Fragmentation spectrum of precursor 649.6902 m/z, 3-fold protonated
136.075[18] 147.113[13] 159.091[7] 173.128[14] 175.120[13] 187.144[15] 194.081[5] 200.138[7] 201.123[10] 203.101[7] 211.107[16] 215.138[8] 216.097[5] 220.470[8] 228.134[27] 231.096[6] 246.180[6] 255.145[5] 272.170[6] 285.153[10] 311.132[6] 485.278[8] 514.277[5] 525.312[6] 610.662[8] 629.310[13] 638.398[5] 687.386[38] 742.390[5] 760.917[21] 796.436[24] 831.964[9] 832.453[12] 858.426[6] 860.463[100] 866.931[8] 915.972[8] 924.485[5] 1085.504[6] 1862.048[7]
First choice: VQGAAFPGRQPAELGPVPR
Chance of being right: 99%
Formula: C87H139N27O24; Theoretical neutral mass: 1946.0486 Da; Precursor error: +0.1 ppm; Intensity explained: 59%; Bonds covered: 10 of 18; Residues whose order the peaks leave open: P7-E13, G15-V17
Assignments:
175.12 → y1
200.14 → a2
211.11 → b2-NH3
228.13 → b2
255.15 → y2-NH3
272.17 → y2
285.15 → b3
525.31 → y5
638.40 → y6
687.39 → y13^2+
760.92 → y14^2+
796.44 → y15^2+
831.96 → y16^2+
860.46 → y17^2+
915.97 → y18-NH3^2+
924.49 → y18^2+

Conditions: Sample species: Homo sapiens. The study asks which proteins interact with the previously uncharacterised protein CYYR1. HEK293 cells were transfected with GFP-CYYR1 or GFP alone, and lysates were purified on GFP-Trap resin and compared by label-free quantitative proteomics, with five biological replicates per condition. Experimental condition: strain: HEK293; material: cell lysate; extract: GFP-Trap affinity pull-down. Cleavage enzyme: trypsin. The spectra come from Q Exactive HF-X, and fragmentation was by HCD.